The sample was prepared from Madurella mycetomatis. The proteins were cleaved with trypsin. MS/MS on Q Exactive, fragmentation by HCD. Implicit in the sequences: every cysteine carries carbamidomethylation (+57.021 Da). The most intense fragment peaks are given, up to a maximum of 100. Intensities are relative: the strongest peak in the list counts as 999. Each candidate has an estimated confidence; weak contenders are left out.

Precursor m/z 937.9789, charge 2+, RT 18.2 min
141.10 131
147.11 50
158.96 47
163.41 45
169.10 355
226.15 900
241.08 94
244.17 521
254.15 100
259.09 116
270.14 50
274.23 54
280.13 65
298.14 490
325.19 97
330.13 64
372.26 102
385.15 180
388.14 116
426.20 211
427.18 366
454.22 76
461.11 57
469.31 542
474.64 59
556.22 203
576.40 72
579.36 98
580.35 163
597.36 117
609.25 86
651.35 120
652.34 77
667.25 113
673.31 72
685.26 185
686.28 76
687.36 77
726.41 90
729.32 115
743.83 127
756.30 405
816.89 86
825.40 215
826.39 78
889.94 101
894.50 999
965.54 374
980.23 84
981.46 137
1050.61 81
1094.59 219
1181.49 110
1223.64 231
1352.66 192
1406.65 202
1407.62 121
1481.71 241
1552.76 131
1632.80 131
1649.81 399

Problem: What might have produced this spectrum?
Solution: PKPAEEEEAPAEQPKPK - 99%

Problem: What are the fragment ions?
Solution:
894.50 → y8
226.15 → b2
469.31 → y4
244.17 → y2
298.14 → int PAE
1649.81 → y15
965.54 → y9
427.18 → int PAEE
169.10 → int PA
1481.71 → y13
1223.64 → y11
1094.59 → y10
825.40 → y15²⁺
426.20 → int PAEQ
556.22 → int PAEEE
1406.65 → b13
1352.66 → y12
685.26 → int PAEEEE
580.35 → y5-NH3
981.46 → b9
1552.76 → y14
141.10 → int PA-CO
1632.80 → y15-NH3
743.83 → b14-NH3²⁺
651.35 → int PAEQPK
597.36 → y5
259.09 → int EE
388.14 → int EEE
372.26 → y3
241.08 → int EE-H2O
726.41 → y6
816.89 → y15-NH3²⁺
652.34 → b6
280.13 → int PAE-H2O
147.11 → y1